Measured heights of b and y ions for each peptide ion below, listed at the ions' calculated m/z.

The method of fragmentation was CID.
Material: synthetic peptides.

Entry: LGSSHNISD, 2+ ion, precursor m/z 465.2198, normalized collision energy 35
134.045 <6> <y1>
171.113 <7> <b2>
221.077 <64> <y2>
258.145 <1> <b3>
293.135 <1> <y5++>
298.643 <2> <b6++>
334.161 <8> <y3>
355.185 <13> <b7++>
380.167 <10> <y7++>
398.701 <97> <b8++>
408.678 <14> <y8++>
448.204 <90> <y4>
585.263 <3> <y5>
596.279 <33> <b6>
672.295 <4> <y6>
709.363 <100> <b7>
759.327 <20> <y7>
796.395 <27> <b8>
816.348 <9> <y8>

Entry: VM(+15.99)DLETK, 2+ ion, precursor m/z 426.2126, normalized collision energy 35
147.113 <7> <y1>
247.111 <15> <b2>
248.160 <53> <y2>
362.138 <11> <b3>
376.678 <11> <y6++>
377.203 <7> <y3>
475.222 <5> <b4>
490.287 <10> <y4>
604.265 <31> <b5>
605.314 <100> <y5>
705.312 <6> <b6>
752.349 <30> <y6>

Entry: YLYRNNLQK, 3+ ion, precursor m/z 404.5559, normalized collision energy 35
147.113 <7> <y1>
275.171 <4> <y2>
277.155 <13> <b2>
355.685 <4> <b5++>
386.725 <78> <y6++>
388.255 <7> <y3>
468.257 <100> <y7++>
469.248 <41> <b7++>
524.799 <26> <y8++>
533.277 <13> <b8++>

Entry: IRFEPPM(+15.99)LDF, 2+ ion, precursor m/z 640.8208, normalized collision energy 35
270.192 <3> <b2>
281.113 <7> <y2>
370.708 <1> <b6++>
394.197 <3> <y3>
417.261 <2> <b3>
444.226 <17> <b7++>
500.768 <17> <b8++>
546.303 <100> <b4>
558.281 <73> <b9++>
735.338 <65> <y6>
887.444 <16> <b7>
1000.528 <16> <b8>
1011.449 <3> <y8>
1115.555 <5> <b9>

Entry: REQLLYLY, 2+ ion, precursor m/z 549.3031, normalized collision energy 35
182.081 <21> <y1>
295.165 <27> <y2>
402.224 <19> <b6++>
414.210 <2> <b3>
458.229 <100> <y3>
527.294 <7> <b4>
571.313 <3> <y4>
640.378 <46> <b5>
803.441 <61> <b6>
916.525 <68> <b7>

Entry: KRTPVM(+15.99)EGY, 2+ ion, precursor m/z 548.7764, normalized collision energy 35
182.081 <22> <y1>
239.103 <11> <y2>
242.156 <1> <b4++>
285.203 <11> <b2>
291.690 <1> <b5++>
365.207 <7> <b6++>
368.145 <12> <y3>
386.251 <14> <b3>
429.729 <54> <b7++>
458.239 <100> <b8++>
483.304 <3> <b4>
515.181 <19> <y4>
582.372 <39> <b5>
614.249 <2> <y5>
711.302 <18> <y6>
729.408 <45> <b6>
812.349 <16> <y7>
858.450 <5> <b7>
915.472 <5> <b8>
968.451 <10> <y8>

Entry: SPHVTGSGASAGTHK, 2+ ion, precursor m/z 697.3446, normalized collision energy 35
284.172 <1> <y2>
322.151 <2> <b3>
442.241 <1> <y4>
522.267 <3> <b5>
536.773 <1> <y12++>
579.289 <1> <b6>
600.310 <4> <y6>
605.302 <100> <y13++>
666.321 <4> <b7>
671.347 <8> <y7>
728.369 <3> <y8>
815.401 <3> <y9>
872.422 <7> <y10>
952.448 <2> <b11>
973.470 <20> <y11>
1072.538 <6> <y12>
1209.597 <1> <y13>

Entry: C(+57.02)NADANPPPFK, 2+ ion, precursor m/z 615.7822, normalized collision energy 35
275.081 <10> <b2>
346.118 <12> <b3>
391.234 <7> <y3>
443.227 <3> <y8++>
461.145 <9> <b4>
488.287 <17> <y4>
532.182 <10> <b5>
585.340 <100> <y5>
646.225 <27> <b6>
699.382 <20> <y6>
743.278 <5> <b7>
770.420 <15> <y7>
840.331 <4> <b8>
885.446 <25> <y8>
937.383 <1> <b9>
956.484 <25> <y9>
1070.526 <1> <y10>
1084.452 <6> <b10>